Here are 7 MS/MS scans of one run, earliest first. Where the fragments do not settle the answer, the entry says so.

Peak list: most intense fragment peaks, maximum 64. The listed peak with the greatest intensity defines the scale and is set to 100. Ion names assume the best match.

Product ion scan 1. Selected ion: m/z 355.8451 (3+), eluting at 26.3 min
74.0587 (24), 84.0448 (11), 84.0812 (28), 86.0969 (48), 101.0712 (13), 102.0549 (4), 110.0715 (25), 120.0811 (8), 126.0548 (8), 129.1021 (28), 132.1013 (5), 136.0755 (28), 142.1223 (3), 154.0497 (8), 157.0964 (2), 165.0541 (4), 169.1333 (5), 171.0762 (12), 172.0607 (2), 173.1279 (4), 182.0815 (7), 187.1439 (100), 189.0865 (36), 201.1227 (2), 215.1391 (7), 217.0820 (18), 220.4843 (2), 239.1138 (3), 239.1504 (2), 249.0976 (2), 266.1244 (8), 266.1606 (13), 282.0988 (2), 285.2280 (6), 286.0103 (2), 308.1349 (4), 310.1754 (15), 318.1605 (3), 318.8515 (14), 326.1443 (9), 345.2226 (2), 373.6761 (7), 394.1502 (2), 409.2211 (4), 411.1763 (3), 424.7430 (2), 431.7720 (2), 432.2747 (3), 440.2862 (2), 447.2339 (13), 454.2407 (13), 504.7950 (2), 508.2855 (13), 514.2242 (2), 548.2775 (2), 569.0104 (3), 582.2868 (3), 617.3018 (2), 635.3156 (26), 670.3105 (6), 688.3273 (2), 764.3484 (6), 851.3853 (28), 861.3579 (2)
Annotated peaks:
y1 +Y: 182.0815
y2 +K: 310.1754
y3 +H: 447.2339
y4 +T: 548.2775
y5 +S: 635.3156
y5^2: 318.1605
y6 +E: 764.3484
y7 +S: 851.3853
b2 +TL: 215.1391
y5-H2O: 617.3018
y6-H2O^2: 373.6761
a1: 74.0587
a2: 187.1439
internal-ST-H2O: 171.0762
internal-LS-CO: 173.1279
internal-ST: 189.0865
internal-LS: 201.1227
internal-SE: 217.0820
internal-TH: 239.1138
internal-HK: 266.1606
internal-STH-H2O: 308.1349
internal-STH: 326.1443
internal-STHK: 454.2407
immonium E-H2O: 84.0448
immonium K-NH3: 84.0812
immonium L/I: 86.0969
immonium E: 102.0549
immonium H: 110.0715
immonium Y: 136.0755
Top hit: TLSESTHKY
Estimated confidence: 99%
Chemical formula: C46H72N12O17
Calculated monoisotopic mass: 1064.5138 Da
Order not shown by the fragments: T1-L2

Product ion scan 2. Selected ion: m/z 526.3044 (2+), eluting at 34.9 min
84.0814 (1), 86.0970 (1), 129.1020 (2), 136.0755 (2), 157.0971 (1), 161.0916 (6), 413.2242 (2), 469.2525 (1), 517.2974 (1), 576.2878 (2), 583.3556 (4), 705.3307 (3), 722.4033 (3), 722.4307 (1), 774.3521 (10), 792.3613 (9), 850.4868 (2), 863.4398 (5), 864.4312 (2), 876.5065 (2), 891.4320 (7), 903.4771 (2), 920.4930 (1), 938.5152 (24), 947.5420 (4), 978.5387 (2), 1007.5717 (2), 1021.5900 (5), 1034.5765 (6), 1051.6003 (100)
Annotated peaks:
y5: 583.3556
b4: 469.2525
b6 +PR: 722.4033
b8 +PT: 920.4930
y6-NH3: 722.4307
y7-NH3: 850.4868
y8-NH3: 947.5420
b8-NH3: 903.4771
a2: 157.0971
p-H2O^2: 517.2974
p: 1051.6003
immonium L/I: 86.0970
Top hit: SPQRPRPTL
Estimated confidence: 90%
Chemical formula: C45H78N16O13
Calculated monoisotopic mass: 1050.5934 Da
Order not shown by the fragments: S1-R4, P5-R6, P7-T8
Probable second peptide in the scan: RQQYESVAA, 2+, precursor 526.26. Ions: y2 161.0916, b3 413.2242, b4 576.2878, b5 705.3307, b6 792.3613, b7 891.4320

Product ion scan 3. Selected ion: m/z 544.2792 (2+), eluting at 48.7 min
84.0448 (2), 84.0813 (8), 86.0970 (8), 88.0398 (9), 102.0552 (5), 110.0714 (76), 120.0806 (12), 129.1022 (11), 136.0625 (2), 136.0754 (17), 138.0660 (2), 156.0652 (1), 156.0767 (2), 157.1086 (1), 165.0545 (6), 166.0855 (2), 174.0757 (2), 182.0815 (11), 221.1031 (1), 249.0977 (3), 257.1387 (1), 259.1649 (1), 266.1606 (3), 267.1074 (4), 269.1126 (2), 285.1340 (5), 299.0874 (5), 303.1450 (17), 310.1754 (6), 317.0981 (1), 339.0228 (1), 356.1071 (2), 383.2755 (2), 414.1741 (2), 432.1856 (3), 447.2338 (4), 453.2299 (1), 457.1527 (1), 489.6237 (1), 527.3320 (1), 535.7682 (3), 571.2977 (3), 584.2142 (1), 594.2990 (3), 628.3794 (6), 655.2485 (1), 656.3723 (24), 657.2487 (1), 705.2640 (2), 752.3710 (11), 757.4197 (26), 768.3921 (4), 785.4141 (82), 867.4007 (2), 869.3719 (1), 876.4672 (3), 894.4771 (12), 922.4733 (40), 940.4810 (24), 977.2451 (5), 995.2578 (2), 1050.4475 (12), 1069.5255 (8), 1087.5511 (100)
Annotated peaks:
y1 +F: 166.0855
y2 +H: 303.1450
y3 +E: 432.1856
b3 +RLI: 383.2755
b5 +SG: 527.3320
b6 +E: 656.3723
b7 +E: 785.4141
b8 +H: 922.4733
y2-H2O: 285.1340
y3-H2O: 414.1741
b7-NH3: 768.3921
b8-NH3^2: 453.2299
a6: 628.3794
a7: 757.4197
a8: 894.4771
p-NH3^2: 535.7682
p: 1087.5511
internal-EH-H2O: 249.0977
internal-EH: 267.1074
immonium E-H2O: 84.0448
immonium L/I: 86.0970
immonium E: 102.0552
immonium H: 110.0714
immonium F: 120.0806
Top hit: RLISGEEHF
Estimated confidence: 99%
Chemical formula: C48H74N14O15
Calculated monoisotopic mass: 1086.5458 Da
Order not shown by the fragments: R1-I3, S4-G5

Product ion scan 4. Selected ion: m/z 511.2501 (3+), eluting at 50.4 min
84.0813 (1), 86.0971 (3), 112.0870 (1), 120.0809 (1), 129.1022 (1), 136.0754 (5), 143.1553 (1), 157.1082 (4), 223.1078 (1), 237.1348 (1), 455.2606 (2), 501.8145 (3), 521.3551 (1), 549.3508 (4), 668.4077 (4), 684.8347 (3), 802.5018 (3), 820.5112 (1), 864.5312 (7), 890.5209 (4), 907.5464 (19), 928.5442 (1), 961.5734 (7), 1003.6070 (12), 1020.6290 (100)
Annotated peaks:
y11^2: 684.8347
a2: 223.1078
immonium L/I: 86.0971
immonium R-NH3: 112.0870
immonium Y: 136.0754
Top hit: YSEMRNLATQRY
Estimated confidence: 60%
Probable second peptide in the scan: RPVPVPRSL, 2+, precursor 510.82. Ions: b5 549.3508, y6 668.4077, b7 802.5018, y8 864.5312

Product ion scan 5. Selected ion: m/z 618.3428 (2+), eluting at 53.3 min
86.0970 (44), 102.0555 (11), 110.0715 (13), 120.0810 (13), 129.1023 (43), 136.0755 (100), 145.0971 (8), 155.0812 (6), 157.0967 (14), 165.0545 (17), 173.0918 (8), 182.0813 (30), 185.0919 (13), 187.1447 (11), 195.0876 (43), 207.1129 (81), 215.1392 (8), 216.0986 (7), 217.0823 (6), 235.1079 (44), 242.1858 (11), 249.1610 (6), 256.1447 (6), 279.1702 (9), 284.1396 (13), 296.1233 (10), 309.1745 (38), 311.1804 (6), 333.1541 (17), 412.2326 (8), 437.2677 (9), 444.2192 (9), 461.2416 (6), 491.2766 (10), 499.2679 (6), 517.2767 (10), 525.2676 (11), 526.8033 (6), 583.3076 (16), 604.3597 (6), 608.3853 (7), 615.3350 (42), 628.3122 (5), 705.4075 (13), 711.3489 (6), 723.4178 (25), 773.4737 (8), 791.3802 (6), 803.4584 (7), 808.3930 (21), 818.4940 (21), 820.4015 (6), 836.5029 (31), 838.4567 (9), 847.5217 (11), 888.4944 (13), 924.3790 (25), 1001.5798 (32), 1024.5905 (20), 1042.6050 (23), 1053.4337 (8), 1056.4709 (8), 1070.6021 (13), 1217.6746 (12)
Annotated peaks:
y2 +IF: 279.1702
y4 +HT: 517.2767
y6 +KK: 773.4737
y7 +D: 888.4944
y8 +L: 1001.5798
b2 +AY: 235.1079
b9: 1070.6021
y4-H2O: 499.2679
b7-H2O: 838.4567
b9-H2O^2: 526.8033
a2: 207.1129
a9: 1042.6050
immonium L/I: 86.0970
immonium H: 110.0715
immonium F: 120.0810
immonium Y: 136.0755
Top hit: AYLDKKHTIF
Estimated confidence: 99%
Chemical formula: C59H90N14O15
Calculated monoisotopic mass: 1234.6710 Da
Order not shown by the fragments: A1-Y2, H7-T8

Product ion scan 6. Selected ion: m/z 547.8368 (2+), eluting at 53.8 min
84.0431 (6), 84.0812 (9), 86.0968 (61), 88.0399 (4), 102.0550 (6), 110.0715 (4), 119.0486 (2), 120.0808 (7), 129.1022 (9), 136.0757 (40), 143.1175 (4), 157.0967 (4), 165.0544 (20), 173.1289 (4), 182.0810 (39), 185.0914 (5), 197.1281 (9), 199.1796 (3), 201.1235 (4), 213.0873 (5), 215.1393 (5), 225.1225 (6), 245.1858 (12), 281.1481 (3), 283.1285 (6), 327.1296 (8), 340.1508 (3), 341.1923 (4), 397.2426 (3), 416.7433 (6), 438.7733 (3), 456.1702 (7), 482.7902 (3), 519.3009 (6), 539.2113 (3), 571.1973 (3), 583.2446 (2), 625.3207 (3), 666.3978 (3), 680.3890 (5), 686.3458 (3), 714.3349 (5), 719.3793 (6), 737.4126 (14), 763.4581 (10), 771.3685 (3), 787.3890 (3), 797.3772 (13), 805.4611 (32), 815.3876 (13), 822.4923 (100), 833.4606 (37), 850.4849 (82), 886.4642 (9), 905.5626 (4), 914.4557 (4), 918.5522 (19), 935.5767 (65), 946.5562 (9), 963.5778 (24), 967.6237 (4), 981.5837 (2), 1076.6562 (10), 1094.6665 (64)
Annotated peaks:
y2 +IL: 245.1858
b2 +SP: 185.0914
b3 +R: 341.1923
b6 +KPN: 680.3890
b7 +G: 737.4126
b8 +I: 850.4849
b9 +I: 963.5778
b8-NH3: 833.4606
b8-H2O^2: 416.7433
b9-NH3: 946.5562
a2: 157.0967
a8: 822.4923
a9: 935.5767
p: 1094.6665
immonium K-NH3: 84.0812
immonium L/I: 86.0968
Top hit: SPRKPNGIIL
Estimated confidence: 98%
Chemical formula: C49H87N15O13
Calculated monoisotopic mass: 1093.6608 Da
Order not shown by the fragments: S1-P2, K4-N6

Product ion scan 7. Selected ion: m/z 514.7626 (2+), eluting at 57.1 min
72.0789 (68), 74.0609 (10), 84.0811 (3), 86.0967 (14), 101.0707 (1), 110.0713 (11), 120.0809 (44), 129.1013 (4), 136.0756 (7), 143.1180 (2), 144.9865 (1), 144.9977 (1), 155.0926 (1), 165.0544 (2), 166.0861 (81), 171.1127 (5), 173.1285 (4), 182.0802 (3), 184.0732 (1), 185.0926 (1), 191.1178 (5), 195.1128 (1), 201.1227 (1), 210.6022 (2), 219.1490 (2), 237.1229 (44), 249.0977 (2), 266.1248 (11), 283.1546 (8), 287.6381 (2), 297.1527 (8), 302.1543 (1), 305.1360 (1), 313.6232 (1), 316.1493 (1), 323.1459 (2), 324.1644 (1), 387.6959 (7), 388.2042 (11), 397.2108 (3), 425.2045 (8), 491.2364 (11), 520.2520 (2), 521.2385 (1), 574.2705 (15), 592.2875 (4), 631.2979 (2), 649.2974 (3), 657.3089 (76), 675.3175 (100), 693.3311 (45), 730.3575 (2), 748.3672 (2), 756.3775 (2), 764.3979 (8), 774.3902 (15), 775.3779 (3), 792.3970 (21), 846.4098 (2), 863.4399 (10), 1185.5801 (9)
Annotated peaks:
y1 +F: 166.0861
y2 +A: 237.1229
b2 +HQ: 266.1248
b3 +G: 323.1459
b5 +PA: 491.2364
b6 +T: 592.2875
b7 +T: 693.3311
b8 +V: 792.3970
b9 +A: 863.4399
b2-NH3: 249.0977
b3-H2O: 305.1360
b6-H2O: 574.2705
b6-H2O^2: 287.6381
b7-H2O: 675.3175
b8-H2O: 774.3902
b8-NH3: 775.3779
b8-H2O^2: 387.6959
b9-NH3: 846.4098
internal-VA-CO: 143.1180
internal-VA: 171.1127
internal-TV-CO: 173.1285
internal-TV: 201.1227
immonium V: 72.0789
immonium T: 74.0609
immonium Q: 101.0707
immonium H: 110.0713
immonium F: 120.0809
Top hit: HQGPATTVAF
Estimated confidence: 99%
Chemical formula: C46H69N13O14
Calculated monoisotopic mass: 1027.5087 Da
Order not shown by the fragments: H1-Q2, P4-A5

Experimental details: Species of origin: Homo sapiens. Experimental condition: extract: MHC class I immunoprecipitated peptides. The peptides went into the measurement without being digested by a protease. The measurements were made on orbitrap.